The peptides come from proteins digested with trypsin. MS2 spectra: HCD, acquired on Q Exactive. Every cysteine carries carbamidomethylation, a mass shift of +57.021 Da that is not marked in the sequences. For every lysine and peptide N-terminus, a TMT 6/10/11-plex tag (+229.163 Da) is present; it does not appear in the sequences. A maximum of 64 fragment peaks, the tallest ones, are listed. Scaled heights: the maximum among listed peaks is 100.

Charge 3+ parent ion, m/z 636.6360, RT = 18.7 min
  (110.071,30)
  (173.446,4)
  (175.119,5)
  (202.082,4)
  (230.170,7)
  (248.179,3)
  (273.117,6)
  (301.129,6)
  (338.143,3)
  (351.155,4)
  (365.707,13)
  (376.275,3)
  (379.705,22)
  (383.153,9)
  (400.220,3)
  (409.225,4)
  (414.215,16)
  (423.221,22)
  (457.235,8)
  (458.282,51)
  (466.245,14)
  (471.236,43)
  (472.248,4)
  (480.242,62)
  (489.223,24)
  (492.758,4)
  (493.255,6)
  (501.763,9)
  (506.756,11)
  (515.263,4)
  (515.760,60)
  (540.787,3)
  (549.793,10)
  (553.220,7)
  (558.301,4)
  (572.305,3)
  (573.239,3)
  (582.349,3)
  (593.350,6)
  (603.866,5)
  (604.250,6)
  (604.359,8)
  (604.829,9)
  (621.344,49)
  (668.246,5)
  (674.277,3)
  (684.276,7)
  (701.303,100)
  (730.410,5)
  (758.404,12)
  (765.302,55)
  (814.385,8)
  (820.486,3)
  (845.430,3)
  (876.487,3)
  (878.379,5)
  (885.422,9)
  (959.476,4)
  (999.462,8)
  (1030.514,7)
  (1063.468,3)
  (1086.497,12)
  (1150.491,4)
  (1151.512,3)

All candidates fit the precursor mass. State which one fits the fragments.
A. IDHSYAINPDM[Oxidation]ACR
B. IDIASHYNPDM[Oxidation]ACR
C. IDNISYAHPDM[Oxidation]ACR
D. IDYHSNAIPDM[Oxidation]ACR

D
Matching the b and y ions to the spectrum gives 10 for A, 7 for B, 7 for C and 19 for D.

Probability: 99%
Peak assignments:
imm H	110.07
y1+	175.12
SN internal	202.08
intact tag	230.17
SNA internal	273.12
YH internal	301.13
y6-CH4SO++	351.16
b4++	379.71
y6++	383.15
b5-H2O++	414.22
b5++	423.22
b2+	458.28
b6-H2O++	471.24
b6++	480.24
y4-CH4SO+	489.22
b7-H2O++	506.76
b7++	515.76
y4+	553.22
b8++	572.31
a3+	593.35
y5-CH4SO+	604.25
b3+	621.34
y5+	668.25
y6-CH4SO+	701.30
a4+	730.41
b4+	758.40
y6+	765.30
y7-CH4SO+	814.39
b5+	845.43
y7+	878.38
y8-CH4SO+	885.42
b6+	959.48
y9-CH4SO+	999.46
b7+	1030.51
y9+	1063.47
y10-CH4SO+	1086.50
y10+	1150.49